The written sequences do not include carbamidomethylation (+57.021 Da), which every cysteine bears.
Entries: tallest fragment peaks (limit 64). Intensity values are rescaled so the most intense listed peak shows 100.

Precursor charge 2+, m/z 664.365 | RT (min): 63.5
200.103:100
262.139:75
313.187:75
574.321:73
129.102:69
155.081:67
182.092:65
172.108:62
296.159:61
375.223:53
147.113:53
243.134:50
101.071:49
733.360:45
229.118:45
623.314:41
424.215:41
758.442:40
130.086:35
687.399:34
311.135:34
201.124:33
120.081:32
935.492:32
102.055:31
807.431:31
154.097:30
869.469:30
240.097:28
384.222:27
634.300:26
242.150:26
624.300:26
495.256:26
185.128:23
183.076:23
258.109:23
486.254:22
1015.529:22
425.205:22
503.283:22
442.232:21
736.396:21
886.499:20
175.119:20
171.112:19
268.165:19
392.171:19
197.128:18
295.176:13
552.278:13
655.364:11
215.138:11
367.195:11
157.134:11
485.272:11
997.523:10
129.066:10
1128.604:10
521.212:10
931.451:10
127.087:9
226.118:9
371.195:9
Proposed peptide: QALEQALAQIDK (99%)
Modified residues: none; Intensity explained: 79%; Bond coverage: 10 of 11; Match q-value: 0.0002; Protein: Protein RecA (recA, A0A1I7N369); Observed mass: 1326.715 Da
Peak assignments:
- 101.071: a(1)
- 102.055: immonium E
- 129.102: y(1)-H2O
- 130.086: y(1)-NH3
- 147.113: y(1)
- 157.134: internal AL-CO
- 172.108: a(2)
- 182.092: b(2)-H2O
- 183.076: b(2)-NH3
- 185.128: internal AL
- 200.103: b(2)
- 201.124: internal ID-CO
- 215.138: internal LE-CO
- 229.118: internal ID
- 240.097: internal EQ-H2O
- 242.150: internal QI
- 243.134: internal LE
- 258.109: internal EQ
- 262.139: y(2)
- 295.176: b(3)-H2O
- 296.159: b(3)-NH3
- 313.187: b(3)
- 371.195: internal LEQ
- 375.223: y(3)
- 384.222: internal QALA
- 424.215: b(4)-H2O
- 425.205: b(4)-NH3
- 442.232: b(4)
- 485.272: y(4)-H2O
- 486.254: y(4)-NH3
- 503.283: y(4)
- 552.278: b(5)-H2O
- 574.321: y(5)
- 623.314: b(6)-H2O
- 624.300: b(6)-NH3
- 655.364: prec-H2O(2+)
- 687.399: y(6)
- 736.396: b(7)-H2O
- 758.442: y(7)
- 807.431: b(8)-H2O
- 869.469: y(8)-NH3
- 886.499: y(8)
- 935.492: b(9)-H2O
- 997.523: y(9)-H2O
- 1015.529: y(9)

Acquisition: Organism of origin: Hyphomicrobium sp. MC8b. Recorded for this sample: strain: MC8b; material: cells; medium: mineral minimal medium; time: exponential phase; genome: PRJEB40967. The peptides come from proteins digested with trypsin. The instrument used was Q Exactive HF.